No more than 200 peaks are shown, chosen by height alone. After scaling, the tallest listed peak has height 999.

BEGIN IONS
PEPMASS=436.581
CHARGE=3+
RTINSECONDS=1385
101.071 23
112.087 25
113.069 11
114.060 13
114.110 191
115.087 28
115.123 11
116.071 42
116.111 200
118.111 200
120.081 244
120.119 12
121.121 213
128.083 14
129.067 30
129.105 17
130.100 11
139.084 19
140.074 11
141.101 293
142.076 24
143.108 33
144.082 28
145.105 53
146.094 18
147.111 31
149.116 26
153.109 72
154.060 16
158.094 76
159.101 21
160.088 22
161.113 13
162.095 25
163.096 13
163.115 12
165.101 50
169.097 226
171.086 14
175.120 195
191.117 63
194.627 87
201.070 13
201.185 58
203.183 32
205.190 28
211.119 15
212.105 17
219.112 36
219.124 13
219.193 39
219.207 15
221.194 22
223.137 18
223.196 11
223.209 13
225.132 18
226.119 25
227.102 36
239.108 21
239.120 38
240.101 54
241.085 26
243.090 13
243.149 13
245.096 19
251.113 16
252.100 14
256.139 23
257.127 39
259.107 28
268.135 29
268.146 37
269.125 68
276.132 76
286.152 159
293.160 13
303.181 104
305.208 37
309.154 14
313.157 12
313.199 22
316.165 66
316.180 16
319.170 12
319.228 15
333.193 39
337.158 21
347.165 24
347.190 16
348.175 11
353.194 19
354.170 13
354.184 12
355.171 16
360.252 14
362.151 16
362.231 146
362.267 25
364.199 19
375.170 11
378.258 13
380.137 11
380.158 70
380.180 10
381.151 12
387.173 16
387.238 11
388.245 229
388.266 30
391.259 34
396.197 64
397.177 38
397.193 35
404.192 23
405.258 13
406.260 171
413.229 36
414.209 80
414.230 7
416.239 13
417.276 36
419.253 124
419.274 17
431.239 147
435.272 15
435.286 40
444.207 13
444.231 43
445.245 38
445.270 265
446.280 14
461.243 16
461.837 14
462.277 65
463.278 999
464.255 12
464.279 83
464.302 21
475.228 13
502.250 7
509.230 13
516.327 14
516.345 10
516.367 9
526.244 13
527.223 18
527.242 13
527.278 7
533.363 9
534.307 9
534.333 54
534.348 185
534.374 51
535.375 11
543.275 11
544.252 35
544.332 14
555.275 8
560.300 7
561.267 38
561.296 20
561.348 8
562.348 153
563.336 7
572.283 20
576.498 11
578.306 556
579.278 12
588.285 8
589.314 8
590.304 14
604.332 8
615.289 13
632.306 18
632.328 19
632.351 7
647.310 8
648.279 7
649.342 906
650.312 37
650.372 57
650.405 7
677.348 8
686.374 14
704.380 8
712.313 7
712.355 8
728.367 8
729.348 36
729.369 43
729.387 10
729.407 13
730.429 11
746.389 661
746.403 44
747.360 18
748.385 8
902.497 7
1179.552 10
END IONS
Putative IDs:
* [iTRAQ8plex]-TGVPAFQQR (confidence 99%)
Mods: an iTRAQ 8-plex tag on the N-terminus | Formula: C51[13C]7H94N17[15N]O16 | Calculated monoisotopic mass: 1306.7300 Da | Intensity explained: 62% | Protein match: Ubiquitin-like protein ISG15 (ISG15, B3IX46)
Fragment ions: 101.07 -> imm Q | 112.09 -> imm R-NH3 | 114.11 -> reporter ion | 115.12 -> reporter ion | 116.11 -> reporter ion | 118.11 -> reporter ion | 120.12 -> reporter ion | 121.12 -> reporter ion | 141.10 -> int PA-CO | 158.09 -> y_1-NH3 | 169.10 -> int PA | 175.12 -> y_1 | 191.12 -> int AF-CO | 219.11 -> int AF | 257.13 -> int QQ | 276.13 -> int FQ | 286.15 -> y_2-NH3 | 303.18 -> y_2 | 316.17 -> int PAF | 378.26 -> a_1 | 404.19 -> int FQQ | 406.26 -> b_1 | 413.23 -> y_3-H2O | 414.21 -> y_3-NH3 | 414.23 -> y_3-H2O iso1 | 431.24 -> y_3 | 445.27 -> b_2-H2O | 463.28 -> b_2 | 464.28 -> b_2 iso1 | 475.23 -> int AFQQ | 534.35 -> a_3 | 544.33 -> b_3-H2O | 561.27 -> y_4-NH3 | 562.35 -> b_3 | 572.28 -> int PAFQQ | 578.31 -> y_4 | 632.31 -> y_5-NH3 | 649.34 -> y_5 | 729.37 -> y_6-NH3 | 730.43 -> b_5 | 746.39 -> y_6 | 902.50 -> y_8

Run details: The origin of the sample is Felis catus. Protein cleavage by trypsin. Instrument = TripleTOF 5600.